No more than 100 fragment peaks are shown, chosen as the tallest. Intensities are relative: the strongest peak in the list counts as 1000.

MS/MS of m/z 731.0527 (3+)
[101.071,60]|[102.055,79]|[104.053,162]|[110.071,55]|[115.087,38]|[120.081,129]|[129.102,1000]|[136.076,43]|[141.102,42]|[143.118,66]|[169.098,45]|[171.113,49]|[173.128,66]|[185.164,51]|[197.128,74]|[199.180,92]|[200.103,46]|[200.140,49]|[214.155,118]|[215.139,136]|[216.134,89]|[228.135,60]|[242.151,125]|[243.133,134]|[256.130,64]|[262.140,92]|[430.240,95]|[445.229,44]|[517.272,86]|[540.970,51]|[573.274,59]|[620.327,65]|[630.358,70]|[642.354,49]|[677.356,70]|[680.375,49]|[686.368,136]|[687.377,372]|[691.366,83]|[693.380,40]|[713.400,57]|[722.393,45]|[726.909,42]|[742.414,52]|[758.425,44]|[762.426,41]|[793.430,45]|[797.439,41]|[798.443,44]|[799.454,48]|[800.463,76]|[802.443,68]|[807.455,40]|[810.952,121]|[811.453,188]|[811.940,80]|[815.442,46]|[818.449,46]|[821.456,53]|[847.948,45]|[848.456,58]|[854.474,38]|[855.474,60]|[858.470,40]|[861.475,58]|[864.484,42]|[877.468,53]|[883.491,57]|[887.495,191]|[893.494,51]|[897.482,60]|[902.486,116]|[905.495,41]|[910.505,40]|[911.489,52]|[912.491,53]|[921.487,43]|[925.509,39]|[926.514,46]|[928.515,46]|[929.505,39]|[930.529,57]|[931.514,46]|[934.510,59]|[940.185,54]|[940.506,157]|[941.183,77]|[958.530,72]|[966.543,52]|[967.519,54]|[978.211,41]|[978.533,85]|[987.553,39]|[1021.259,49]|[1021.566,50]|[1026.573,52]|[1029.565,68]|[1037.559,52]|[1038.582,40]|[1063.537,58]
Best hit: QLPASPPWEGVAASLGLSPSAR (98%)
Calculated mass: 2190.1433 Da | Share of listed intensity explained: 23% | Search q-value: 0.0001
Annotated peaks:
m/z 687.38: y7+
m/z 887.50: y9+
m/z 242.15: b2+
m/z 214.16: a2+
m/z 430.24: y4+
m/z 517.27: y5+
m/z 691.37: b7+
m/z 102.06: E immonium
m/z 800.46: y8+
m/z 958.53: y10+
m/z 630.36: y6+
m/z 1029.57: y11+
m/z 256.13: internal PAS
m/z 101.07: a1+
m/z 228.14: internal GVA
m/z 848.46: y17++ isotope
m/z 1063.54: b10+
m/z 877.47: b8+
m/z 847.95: y17++

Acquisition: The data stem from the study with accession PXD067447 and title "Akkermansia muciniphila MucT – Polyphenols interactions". Taxonomy: Akkermansia muciniphila ATCC BAA-835. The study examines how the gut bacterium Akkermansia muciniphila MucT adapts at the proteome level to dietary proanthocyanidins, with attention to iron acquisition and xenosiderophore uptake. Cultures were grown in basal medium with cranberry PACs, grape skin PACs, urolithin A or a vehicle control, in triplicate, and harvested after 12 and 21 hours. Conditions of this sample: strain: MucT (ATCC BAA-835); material: cells; medium: basal medium; treatment: vehicle control; time: 21 h. Cleaved with trypsin. The instrument in this experiment was Orbitrap Exploris 480; ions were fragmented by HCD.